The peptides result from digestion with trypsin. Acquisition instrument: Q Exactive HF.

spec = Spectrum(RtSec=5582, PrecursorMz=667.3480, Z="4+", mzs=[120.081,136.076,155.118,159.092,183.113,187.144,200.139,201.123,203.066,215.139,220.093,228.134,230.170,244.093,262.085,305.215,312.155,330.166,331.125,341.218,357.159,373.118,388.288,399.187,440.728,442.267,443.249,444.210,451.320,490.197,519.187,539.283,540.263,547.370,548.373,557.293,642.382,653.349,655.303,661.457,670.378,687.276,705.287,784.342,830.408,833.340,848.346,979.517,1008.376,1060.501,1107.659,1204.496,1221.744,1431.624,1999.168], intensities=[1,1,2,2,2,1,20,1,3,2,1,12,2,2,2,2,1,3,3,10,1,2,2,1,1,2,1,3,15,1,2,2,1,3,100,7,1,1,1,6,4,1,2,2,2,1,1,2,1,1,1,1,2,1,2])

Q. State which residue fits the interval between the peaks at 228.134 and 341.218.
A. The peaks are 113.084 apart, matching leucine or isoleucine (L/I) with residue mass 113.084.

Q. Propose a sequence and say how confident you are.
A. NLITDIC[Carbamidomethyl]TEQC[Carbamidomethyl]TLSDQLLPK[TMTpro]
Probability: 99%
Close rivals: n/a

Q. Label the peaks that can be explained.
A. 451.320 y1, 548.373 y2, 661.457 y3, 228.134 b2, 341.218 b3, 442.267 b4, 557.293 b5, 670.378 b6, 830.408 b7, 1060.501 b9, 539.283 b5-H2O, 540.263 b5-NH3, 653.349 b6-NH3, 1431.624 b12-H2O, 200.139 a2, 642.382 a6, 183.113 LS-H2O internal, 187.144 IT-CO internal, 201.123 LS internal, 203.066 SD internal, 215.139 IT internal, 244.093 DQ internal, 262.085 C[Carbamidomethyl]T internal, 312.155 ITD-H2O internal, 330.166 ITD internal, 331.125 SDQ internal, 443.249 LITD internal, 444.210 LSDQ internal, 490.197 TDIC[Carbamidomethyl] internal, 519.187 C[Carbamidomethyl]TEQ internal, 305.215 whole tag